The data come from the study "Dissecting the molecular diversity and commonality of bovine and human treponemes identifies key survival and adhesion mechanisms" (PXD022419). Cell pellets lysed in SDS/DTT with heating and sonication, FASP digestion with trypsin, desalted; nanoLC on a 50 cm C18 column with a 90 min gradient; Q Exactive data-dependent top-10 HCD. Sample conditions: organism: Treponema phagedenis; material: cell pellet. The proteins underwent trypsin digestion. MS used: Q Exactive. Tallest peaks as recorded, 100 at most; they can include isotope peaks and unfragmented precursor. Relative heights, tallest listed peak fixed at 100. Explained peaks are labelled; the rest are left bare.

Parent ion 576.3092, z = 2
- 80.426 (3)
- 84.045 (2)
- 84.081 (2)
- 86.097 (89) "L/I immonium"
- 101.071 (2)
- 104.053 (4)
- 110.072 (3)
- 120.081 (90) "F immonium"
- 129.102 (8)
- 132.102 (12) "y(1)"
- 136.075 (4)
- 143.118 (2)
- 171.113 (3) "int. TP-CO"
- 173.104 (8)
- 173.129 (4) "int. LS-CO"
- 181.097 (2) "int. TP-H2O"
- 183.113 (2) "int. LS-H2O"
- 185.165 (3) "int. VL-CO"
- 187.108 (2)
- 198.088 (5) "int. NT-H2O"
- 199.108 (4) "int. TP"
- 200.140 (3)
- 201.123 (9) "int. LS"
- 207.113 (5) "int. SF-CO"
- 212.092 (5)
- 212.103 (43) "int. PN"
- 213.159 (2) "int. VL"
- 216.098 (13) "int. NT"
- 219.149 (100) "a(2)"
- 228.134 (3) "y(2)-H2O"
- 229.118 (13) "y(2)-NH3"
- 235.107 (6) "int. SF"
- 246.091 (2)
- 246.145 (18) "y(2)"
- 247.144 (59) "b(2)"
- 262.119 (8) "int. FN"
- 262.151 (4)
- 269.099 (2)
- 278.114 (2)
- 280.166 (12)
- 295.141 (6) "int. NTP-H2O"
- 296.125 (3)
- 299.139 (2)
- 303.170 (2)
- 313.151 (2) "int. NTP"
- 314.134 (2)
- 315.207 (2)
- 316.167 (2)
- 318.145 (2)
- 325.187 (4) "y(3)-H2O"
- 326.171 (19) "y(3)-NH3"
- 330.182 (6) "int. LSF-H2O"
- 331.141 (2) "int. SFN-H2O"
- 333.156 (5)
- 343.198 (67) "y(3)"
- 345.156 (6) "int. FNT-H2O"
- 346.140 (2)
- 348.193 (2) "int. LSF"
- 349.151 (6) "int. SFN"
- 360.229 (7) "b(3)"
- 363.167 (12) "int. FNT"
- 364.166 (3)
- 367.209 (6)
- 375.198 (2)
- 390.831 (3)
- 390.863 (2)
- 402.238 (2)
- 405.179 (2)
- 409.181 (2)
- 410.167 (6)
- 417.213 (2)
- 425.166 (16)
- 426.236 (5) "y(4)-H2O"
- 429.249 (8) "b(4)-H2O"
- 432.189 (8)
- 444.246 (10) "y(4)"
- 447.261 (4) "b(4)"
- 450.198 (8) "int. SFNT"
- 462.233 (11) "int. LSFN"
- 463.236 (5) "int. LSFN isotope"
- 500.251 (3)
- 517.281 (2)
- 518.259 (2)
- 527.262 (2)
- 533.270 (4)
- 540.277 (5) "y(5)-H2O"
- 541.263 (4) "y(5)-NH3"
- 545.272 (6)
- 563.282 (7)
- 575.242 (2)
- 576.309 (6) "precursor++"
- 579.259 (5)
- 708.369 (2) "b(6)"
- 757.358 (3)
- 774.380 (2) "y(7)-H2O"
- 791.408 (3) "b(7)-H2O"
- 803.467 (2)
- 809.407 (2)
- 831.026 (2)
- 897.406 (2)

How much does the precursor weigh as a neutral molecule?
From (m/z − 1.00728) × 2 we get 1150.604 Da.

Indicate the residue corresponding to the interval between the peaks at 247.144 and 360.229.
Subtraction gives 113.085, which matches the residue mass of leucine or isoleucine (L/I) (113.084).

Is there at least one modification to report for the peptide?
Nope.

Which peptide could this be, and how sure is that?
FVLSFNTPNL - 99%